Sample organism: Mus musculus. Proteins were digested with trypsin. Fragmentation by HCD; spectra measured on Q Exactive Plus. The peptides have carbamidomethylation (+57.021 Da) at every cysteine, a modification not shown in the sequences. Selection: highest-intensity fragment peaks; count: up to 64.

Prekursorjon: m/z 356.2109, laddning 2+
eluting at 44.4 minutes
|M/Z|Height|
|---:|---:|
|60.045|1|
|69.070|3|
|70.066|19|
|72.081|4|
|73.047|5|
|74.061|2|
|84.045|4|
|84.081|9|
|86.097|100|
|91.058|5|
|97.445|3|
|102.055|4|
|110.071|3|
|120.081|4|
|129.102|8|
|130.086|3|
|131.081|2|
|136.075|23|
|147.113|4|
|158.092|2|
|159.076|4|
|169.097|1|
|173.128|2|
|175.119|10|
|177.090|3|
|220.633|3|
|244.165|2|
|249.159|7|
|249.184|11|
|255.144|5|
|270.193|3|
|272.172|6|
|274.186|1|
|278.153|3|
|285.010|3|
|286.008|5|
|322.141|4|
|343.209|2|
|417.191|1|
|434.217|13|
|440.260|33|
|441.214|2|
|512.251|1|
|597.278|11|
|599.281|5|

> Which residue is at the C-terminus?
R = arginine.

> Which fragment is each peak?
86.10 (imm. L/I), 440.26 (y4), 70.07 (imm. P), 175.12 (y1), 272.17 (y2), 255.14 (y2-NH3), 159.08 (b2), 220.63 (y4^2), 74.06 (a1), 158.09 (y1-NH3), 244.17 (a3), 343.21 (y3), 131.08 (a2), 169.10 (internal PA)

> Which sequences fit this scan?
TGIPAPR (prob. 98%)